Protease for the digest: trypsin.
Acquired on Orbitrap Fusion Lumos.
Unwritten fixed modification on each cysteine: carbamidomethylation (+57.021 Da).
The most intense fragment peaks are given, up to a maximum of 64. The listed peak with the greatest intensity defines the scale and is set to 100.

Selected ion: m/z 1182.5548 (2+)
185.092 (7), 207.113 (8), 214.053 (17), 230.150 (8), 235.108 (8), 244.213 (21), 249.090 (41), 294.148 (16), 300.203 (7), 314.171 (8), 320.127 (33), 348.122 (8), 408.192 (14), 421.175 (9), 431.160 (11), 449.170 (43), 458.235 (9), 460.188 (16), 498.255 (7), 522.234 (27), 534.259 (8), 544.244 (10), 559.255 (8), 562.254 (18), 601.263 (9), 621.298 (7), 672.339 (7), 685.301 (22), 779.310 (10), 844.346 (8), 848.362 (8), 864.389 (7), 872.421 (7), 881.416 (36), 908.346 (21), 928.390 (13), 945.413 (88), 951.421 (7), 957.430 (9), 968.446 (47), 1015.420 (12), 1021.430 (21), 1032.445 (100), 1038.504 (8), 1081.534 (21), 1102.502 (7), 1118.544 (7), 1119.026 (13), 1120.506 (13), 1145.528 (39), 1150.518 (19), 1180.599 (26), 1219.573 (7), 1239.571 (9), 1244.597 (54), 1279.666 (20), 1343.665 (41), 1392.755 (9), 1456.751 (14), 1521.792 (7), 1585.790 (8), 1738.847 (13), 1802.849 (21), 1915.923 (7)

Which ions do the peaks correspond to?
y8 1032.445; y7 945.413; y10 1244.597; y8-CH4SO 968.446; b4 449.170; y11 1343.665; b2 249.090; y9 1145.528; y7-CH4SO 881.416; b3 320.127; y4 522.234; y10-CH4SO 1180.599; y5 685.301; y15 1802.849; b9 1021.430; b8 908.346; y9-CH4SO 1081.534; y11-CH4SO 1279.666; b5 562.254; int. ELGC 460.188; y12 1456.751; y3 408.192; b10 1120.506; y7-NH3 928.390; y15-CH4SO 1738.847; y8-NH3 1015.420; b4-H2O 431.160; b5-H2O 544.244; b7 779.310; a4 421.175; y12-CH4SO 1392.755; y4-CH4SO 458.235; b9-CH4SO 957.430; b6-H2O 601.263; y13 1585.790; int. AEL 314.171; int. M(+15.99)AE 348.122; a5 534.259; b8-CH4SO 844.346; y6 848.362; b2-CH4SO 185.092; y11^2 672.339; b5-CH4SO 498.255; b11 1219.573; y13-CH4SO 1521.792; y16 1915.923; y5-CH4SO 621.298

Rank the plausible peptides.
TM(+15.99)AELGCEIVVISPYYNM(+15.99)NK
Confidence in the match: 0.99
Also possible: -

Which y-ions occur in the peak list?
y3, y4, y5, y6, y7, y8, y9, y10, y11, y12, y13, y15 and y16.

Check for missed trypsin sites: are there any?
No, none.

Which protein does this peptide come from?
Glycosyltransferase, putative (EHI_085980, C4M353), residues 919 to 938.